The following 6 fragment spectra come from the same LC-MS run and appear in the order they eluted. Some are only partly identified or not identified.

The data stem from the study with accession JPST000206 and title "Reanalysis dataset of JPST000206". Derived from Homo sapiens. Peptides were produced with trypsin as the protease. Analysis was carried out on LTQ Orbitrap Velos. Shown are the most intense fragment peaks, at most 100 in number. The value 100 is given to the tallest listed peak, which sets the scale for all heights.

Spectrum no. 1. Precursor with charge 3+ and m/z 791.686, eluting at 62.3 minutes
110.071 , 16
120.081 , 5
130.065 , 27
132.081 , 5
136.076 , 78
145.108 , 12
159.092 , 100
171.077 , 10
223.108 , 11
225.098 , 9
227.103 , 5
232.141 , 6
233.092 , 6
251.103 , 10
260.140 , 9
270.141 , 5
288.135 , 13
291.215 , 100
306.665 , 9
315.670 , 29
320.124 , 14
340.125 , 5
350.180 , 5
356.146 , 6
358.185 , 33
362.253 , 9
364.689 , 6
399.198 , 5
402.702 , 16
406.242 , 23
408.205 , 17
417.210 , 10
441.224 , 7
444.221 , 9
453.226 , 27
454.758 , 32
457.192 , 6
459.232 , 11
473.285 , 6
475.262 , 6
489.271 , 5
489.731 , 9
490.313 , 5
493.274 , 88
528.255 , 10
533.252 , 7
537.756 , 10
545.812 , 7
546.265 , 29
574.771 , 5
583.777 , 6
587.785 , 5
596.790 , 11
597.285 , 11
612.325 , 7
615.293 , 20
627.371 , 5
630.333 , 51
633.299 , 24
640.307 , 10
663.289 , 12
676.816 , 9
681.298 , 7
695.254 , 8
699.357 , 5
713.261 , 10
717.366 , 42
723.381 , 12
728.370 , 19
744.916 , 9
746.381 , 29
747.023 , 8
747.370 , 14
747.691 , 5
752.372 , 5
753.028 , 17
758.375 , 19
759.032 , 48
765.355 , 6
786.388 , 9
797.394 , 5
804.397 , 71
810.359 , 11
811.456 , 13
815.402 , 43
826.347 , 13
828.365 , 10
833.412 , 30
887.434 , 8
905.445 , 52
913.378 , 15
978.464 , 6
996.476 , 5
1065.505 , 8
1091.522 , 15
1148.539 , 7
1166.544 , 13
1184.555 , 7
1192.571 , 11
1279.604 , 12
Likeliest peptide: [+144.1021]-SGS[+79.9663]TSSLSYSTWTSSHSDK[+144.1021]
Est. probability: 65%
Alternatives: [+144.1021]-SGST[+79.9663]SSLSYSTWTSSHSDK[+144.1021] (prob. 15%); [+144.1021]-SGSTS[+79.9663]SLSYSTWTSSHSDK[+144.1021] (prob. 10%); [+144.1021]-S[+79.9663]GSTSSLSYSTWTSSHSDK[+144.1021] (prob. 5%)
Protein's organism: Homo sapiens; Measured neutral mass: 2372.036 Da
Fragment assignments (top candidate): 291.215 y1, 406.242 y2, 493.274 y3, 630.333 y4, 315.670 y4++, 717.366 y5, 804.397 y6, 402.702 y6++, 905.445 y7, 453.226 y7++, 1091.522 y8, 546.265 y8++, 1192.571 y9, 596.790 y9++, 1279.604 y10, 640.307 y10++, 765.355 y12++, 232.141 b1, 475.262 y3-H2O, 612.325 y4-H2O, 306.665 y4-H2O++, 699.357 y5-H2O, 350.180 y5-H2O++, 786.388 y6-H2O, 887.434 y7-H2O, 444.221 y7-H2O++, 537.756 y8-NH3++, 587.785 y9-H2O++, 358.185 b3-H3PO4, 459.232 b4-H3PO4, 633.299 b6-H3PO4, 713.261 b6-H2O, 746.381 b7-H3PO4, 826.347 b7-H2O, 833.412 b8-H3PO4, 913.378 b8-H2O, 996.476 b9-H3PO4, 1184.555 b11-H3PO4, 759.032 p-H3PO4+++, 223.108 SY-CO internal, 225.098 SH internal, 233.092 SY-H2O internal, 251.103 SY internal, 260.140 TW-CO internal, 288.135 TW internal, 340.125 HSD internal, 110.071 H immonium, 136.076 Y immonium, 159.092 W immonium, 145.108 cleaved tag, 597.285 y9++ isotope

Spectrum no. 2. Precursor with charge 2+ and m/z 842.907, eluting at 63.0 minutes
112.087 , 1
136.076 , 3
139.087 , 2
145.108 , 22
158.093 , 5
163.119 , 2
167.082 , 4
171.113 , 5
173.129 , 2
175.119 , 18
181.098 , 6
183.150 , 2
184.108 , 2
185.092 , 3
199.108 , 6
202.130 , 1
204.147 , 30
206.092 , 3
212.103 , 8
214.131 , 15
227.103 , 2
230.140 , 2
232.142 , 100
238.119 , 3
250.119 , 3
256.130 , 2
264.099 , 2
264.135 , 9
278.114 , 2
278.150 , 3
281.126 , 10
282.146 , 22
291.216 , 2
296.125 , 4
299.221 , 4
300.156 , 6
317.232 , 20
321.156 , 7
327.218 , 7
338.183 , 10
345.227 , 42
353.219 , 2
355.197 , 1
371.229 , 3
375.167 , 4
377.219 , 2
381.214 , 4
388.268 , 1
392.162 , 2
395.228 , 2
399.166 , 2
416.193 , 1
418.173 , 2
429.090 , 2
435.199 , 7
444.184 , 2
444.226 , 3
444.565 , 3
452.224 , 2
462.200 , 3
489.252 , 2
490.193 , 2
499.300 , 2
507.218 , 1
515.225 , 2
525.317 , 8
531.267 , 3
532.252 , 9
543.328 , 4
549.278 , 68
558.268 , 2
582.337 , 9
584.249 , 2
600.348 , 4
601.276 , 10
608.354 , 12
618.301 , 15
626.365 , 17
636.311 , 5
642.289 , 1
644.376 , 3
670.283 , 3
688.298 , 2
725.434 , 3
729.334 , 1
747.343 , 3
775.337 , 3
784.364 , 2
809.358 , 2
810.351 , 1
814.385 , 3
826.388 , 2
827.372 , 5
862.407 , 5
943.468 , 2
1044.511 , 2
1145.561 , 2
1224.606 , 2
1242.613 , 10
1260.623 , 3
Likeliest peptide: [+144.1021]-SLPTTVPES[+79.9663]PNYR
Est. probability: 85%
Alternatives: [+144.1021]-SLPTT[+79.9663]VPESPNYR (prob. 15%)
Formula: C68[13C]3H114N18[15N]O26P; Bonds covered: 8 of 12; Protein's organism: Homo sapiens; Measured neutral mass: 1683.799 Da
Fragment assignments (top candidate): 175.119 y1, 338.183 y2, 452.224 y3, 549.278 y4, 232.142 b1, 345.227 b2, 543.328 b4, 644.376 b5, 158.093 y1-NH3, 321.156 y2-NH3, 435.199 y3-NH3, 531.267 y4-H2O, 532.252 y4-NH3, 618.301 y5-H3PO4, 747.343 y6-H3PO4, 943.468 y8-H3PO4, 1044.511 y9-H3PO4, 1145.561 y10-H3PO4, 1242.613 y11-H3PO4, 327.218 b2-H2O, 525.317 b4-H2O, 626.365 b5-H2O, 725.434 b6-H2O, 204.147 a1, 317.232 a2, 171.113 PT-CO internal, 181.098 PT-H2O internal, 184.108 PN-CO internal, 199.108 PT internal, 212.103 PN internal, 227.103 PE internal, 250.119 NY-CO internal, 278.114 NY internal, 282.146 PTT-H2O internal, 300.156 PTT internal, 375.167 PNY internal, 112.087 R-NH3 immonium, 136.076 Y immonium, 145.108 cleaved tag

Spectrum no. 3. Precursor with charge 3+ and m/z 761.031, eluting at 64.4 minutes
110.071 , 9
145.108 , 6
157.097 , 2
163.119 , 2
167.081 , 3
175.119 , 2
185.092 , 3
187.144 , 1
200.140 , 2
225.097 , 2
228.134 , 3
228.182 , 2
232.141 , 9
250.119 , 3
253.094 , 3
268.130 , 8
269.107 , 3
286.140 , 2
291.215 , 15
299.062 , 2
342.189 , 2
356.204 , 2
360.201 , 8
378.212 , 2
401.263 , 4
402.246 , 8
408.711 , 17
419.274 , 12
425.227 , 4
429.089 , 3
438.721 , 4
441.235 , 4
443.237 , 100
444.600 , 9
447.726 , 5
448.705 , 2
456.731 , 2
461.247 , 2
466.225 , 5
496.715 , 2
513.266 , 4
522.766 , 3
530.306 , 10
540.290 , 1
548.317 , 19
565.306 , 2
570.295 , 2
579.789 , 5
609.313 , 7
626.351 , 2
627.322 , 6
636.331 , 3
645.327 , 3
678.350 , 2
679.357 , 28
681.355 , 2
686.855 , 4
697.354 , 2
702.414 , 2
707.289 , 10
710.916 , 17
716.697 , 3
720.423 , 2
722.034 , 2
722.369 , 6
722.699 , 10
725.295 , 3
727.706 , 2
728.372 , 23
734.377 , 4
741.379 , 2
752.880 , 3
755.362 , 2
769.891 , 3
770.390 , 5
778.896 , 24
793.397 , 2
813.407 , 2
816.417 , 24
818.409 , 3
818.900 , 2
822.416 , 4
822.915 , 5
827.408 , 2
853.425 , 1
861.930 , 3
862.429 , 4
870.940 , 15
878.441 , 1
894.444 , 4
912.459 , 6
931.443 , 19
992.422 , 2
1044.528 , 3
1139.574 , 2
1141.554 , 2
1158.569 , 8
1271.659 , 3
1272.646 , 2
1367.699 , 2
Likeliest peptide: [+144.1021]-SQT[+79.9663]PSPSTLNIDHMEQK[+144.1021]
Est. probability: 55%
Alternatives: [+144.1021]-SQTPS[+79.9663]PSTLNIDHMEQK[+144.1021] (prob. 40%)
Protein's organism: Homo sapiens; Measured neutral mass: 2280.071 Da
Fragment assignments (top candidate): 291.215 y1, 419.274 y2, 548.317 y3, 679.357 y4, 816.417 y5, 408.711 y5++, 931.443 y6, 466.225 y6++, 1044.528 y7, 522.766 y7++, 1158.569 y8, 579.789 y8++, 1271.659 y9, 636.331 y9++, 686.855 y10++, 778.896 y12++, 822.416 y13++, 870.940 y14++, 232.141 b1, 360.201 b2, 725.295 b5, 401.263 y2-H2O, 402.246 y2-NH3, 530.306 y3-H2O, 1141.554 y8-NH3, 769.891 y12-H2O++, 770.390 y12-NH3++, 813.407 y13-H2O++, 861.930 y14-H2O++, 862.429 y14-NH3++, 342.189 b2-H2O, 443.237 b3-H3PO4, 540.290 b4-H3PO4, 627.322 b5-H3PO4, 707.289 b5-H2O, 912.459 b8-H3PO4, 992.422 b8-H2O, 1139.574 b10-H3PO4, 1367.699 b12-H3PO4, 752.880 b13-H3PO4++, 728.372 p-H3PO4+++, 755.362 p-NH3+++, 157.097 PS-CO internal, 167.081 PS-H2O internal, 185.092 PS internal, 200.140 LN-CO internal, 225.097 DH-CO internal, 228.134 LN internal, 253.094 DH internal, 268.130 PST-H2O internal, 269.107 HM internal, 286.140 PST internal, 513.266 PSTLN internal, 626.351 PSTLNI internal, 110.071 H immonium, 145.108 cleaved tag, 822.915 y13++ isotope, 1272.646 y9 isotope

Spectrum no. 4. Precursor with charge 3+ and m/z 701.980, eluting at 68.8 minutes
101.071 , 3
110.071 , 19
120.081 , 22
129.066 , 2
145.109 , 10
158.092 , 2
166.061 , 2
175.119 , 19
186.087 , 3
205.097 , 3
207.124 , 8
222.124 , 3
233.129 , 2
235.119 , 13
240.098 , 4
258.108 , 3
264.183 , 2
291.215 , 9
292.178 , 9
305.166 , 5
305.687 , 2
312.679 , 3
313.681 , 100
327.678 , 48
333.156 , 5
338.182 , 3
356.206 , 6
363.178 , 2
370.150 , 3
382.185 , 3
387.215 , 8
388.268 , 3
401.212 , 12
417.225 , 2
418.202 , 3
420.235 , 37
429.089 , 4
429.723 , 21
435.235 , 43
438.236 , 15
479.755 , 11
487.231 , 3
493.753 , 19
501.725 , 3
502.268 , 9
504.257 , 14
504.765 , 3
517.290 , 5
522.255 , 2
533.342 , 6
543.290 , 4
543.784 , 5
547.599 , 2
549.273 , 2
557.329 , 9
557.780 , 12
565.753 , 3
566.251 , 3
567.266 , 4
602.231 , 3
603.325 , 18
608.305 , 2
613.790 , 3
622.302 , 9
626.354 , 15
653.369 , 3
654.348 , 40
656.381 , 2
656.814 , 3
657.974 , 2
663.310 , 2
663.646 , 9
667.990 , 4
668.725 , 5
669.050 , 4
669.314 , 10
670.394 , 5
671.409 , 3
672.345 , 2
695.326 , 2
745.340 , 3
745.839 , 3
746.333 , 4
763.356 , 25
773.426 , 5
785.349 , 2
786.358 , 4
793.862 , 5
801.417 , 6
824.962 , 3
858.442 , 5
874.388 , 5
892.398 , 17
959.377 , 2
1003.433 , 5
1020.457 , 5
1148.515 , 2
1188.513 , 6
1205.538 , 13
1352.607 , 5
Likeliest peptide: [+144.1021]-FQPHFGQQEC[+57.0215]VS[+79.9663]PYR
Est. probability: 99%
Formula: C88[13C]3H131N25[15N]O28PS; Bonds covered: 13 of 14; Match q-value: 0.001; Protein's organism: Homo sapiens; Measured neutral mass: 2102.918 Da
Fragment assignments: 175.119 y1, 338.182 y2, 435.235 y3, 602.231 y4, 292.178 b1, 420.235 b2, 517.290 b3, 654.348 b4, 327.678 b4++, 801.417 b5, 401.212 b5++, 858.442 b6, 429.723 b6++, 493.753 b7++, 557.780 b8++, 622.302 b9++, 158.092 y1-NH3, 417.225 y3-H2O, 504.257 y4-H3PO4, 603.325 y5-H3PO4, 763.356 y6-H3PO4, 382.185 y6-H3PO4++, 892.398 y7-H3PO4, 1020.457 y8-H3PO4, 1148.515 y9-H3PO4, 1205.538 y10-H3PO4, 1352.607 y11-H3PO4, 745.340 y12-H3PO4++, 793.862 y13-H3PO4++, 549.273 b8-NH3++, 613.790 b9-NH3++, 786.358 b12-H3PO4++, 264.183 a1, 626.354 a4, 773.426 a5, 669.314 p-H3PO4+++, 186.087 GQ internal, 205.097 FG internal, 207.124 PH-CO internal, 235.119 PH internal, 240.098 QE-H2O internal, 258.108 QE internal, 333.156 FGQ internal, 363.178 QPH internal, 567.266 PHFGQ internal, 695.326 PHFGQQ internal, 101.071 Q immonium, 110.071 H immonium, 120.081 F immonium, 145.109 cleaved tag, 745.839 y12-H3PO4++ isotope, 746.333 y12-H3PO4++ 2nd isotope

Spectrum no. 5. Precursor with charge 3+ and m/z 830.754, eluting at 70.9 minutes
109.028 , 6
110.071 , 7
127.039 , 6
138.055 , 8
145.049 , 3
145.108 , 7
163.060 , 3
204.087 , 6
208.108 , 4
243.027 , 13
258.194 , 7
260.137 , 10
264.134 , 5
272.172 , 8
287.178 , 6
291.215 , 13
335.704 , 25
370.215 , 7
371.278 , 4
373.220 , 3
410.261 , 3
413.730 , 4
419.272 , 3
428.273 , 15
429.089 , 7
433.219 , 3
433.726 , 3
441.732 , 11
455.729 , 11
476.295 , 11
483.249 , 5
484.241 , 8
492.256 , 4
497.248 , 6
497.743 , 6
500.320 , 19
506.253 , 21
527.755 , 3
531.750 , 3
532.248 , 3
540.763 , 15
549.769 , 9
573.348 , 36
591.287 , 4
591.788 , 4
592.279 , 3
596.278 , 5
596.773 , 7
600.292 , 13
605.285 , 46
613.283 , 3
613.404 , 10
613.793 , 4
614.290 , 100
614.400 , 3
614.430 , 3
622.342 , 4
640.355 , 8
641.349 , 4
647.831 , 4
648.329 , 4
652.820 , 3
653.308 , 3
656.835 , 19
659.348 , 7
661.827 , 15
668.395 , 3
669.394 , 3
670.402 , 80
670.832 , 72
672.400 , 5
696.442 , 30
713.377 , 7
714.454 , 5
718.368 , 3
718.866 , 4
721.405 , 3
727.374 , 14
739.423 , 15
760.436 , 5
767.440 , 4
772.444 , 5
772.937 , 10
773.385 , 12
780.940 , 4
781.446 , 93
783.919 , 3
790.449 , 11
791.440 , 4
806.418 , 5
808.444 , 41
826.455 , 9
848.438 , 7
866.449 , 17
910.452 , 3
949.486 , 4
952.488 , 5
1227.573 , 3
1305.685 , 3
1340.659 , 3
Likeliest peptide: [+144.1021]-DLGTQNHTSELILSS[+79.9663]PPGQK[+144.1021]
Est. probability: 98%
Formula: C98[13C]6H173N28[15N]2O38P; Bonds covered: 16 of 19; Protein's organism: Homo sapiens; Measured neutral mass: 2489.240 Da
Fragment assignments: 291.215 y1, 419.272 y2, 476.295 y3, 573.348 y4, 287.178 y4++, 670.402 y5, 335.704 y5++, 260.137 b1, 373.220 b2, 659.348 b5, 773.385 b6, 910.452 b7, 455.729 b7++, 506.253 b8++, 549.769 b9++, 1227.573 b10, 614.290 b10++, 1340.659 b11, 670.832 b11++, 727.374 b12++, 783.919 b13++, 739.423 y6-H3PO4, 370.215 y6-H3PO4++, 826.455 y7-H3PO4, 413.730 y7-H3PO4++, 497.248 b8-H2O++, 497.743 b8-NH3++, 540.763 b9-H2O++, 605.285 b10-H2O++, 661.827 b11-H2O++, 718.368 b12-H2O++, 718.866 b12-NH3++, 110.071 H immonium, 145.108 cleaved tag

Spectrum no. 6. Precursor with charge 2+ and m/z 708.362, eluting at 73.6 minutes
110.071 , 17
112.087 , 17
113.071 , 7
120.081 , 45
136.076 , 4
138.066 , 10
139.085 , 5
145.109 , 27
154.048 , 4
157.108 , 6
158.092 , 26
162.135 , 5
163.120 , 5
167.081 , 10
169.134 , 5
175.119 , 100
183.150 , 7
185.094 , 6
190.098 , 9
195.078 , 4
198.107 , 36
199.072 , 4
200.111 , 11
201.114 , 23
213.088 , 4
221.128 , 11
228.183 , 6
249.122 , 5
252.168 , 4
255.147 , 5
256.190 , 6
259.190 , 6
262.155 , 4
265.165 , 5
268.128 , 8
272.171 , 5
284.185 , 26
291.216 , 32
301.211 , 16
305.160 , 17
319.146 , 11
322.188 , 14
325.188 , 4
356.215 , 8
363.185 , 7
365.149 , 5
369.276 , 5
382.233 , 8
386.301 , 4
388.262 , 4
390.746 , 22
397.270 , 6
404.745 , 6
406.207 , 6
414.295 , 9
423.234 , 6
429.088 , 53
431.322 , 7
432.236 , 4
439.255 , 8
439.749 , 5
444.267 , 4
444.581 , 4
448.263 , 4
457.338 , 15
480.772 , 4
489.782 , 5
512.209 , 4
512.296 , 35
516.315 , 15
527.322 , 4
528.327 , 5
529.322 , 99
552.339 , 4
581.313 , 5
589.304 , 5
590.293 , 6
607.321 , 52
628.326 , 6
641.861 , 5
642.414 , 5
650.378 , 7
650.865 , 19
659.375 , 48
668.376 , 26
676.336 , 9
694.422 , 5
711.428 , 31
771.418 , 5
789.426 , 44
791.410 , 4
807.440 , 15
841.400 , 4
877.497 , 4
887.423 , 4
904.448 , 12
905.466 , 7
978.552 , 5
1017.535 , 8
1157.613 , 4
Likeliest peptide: [+144.1021]-RIDIS[+79.9663]PSTFR
Est. probability: 99%
Formula: C56[13C]3H99N17[15N]O20P; Bonds covered: 7 of 9; Protein's organism: Homo sapiens; Measured neutral mass: 1414.709 Da
Fragment assignments: 175.119 y1, 322.188 y2, 423.234 y3, 607.321 y5, 301.211 b1, 414.295 b2, 529.322 b3, 157.108 y1-H2O, 158.092 y1-NH3, 305.160 y2-NH3, 406.207 y3-NH3, 590.293 y5-NH3, 789.426 y7-H3PO4, 904.448 y8-H3PO4, 1017.535 y9-H3PO4, 397.270 b2-NH3, 512.296 b3-NH3, 711.428 b5-H3PO4, 356.215 b5-H3PO4++, 404.745 b6-H3PO4++, 448.263 b7-H3PO4++, 386.301 a2, 659.375 p-H3PO4++, 167.081 PS-H2O internal, 185.094 PS internal, 221.128 TF-CO internal, 249.122 TF internal, 112.087 R-NH3 immonium, 120.081 F immonium, 145.109 cleaved tag, 905.466 y8-H3PO4 isotope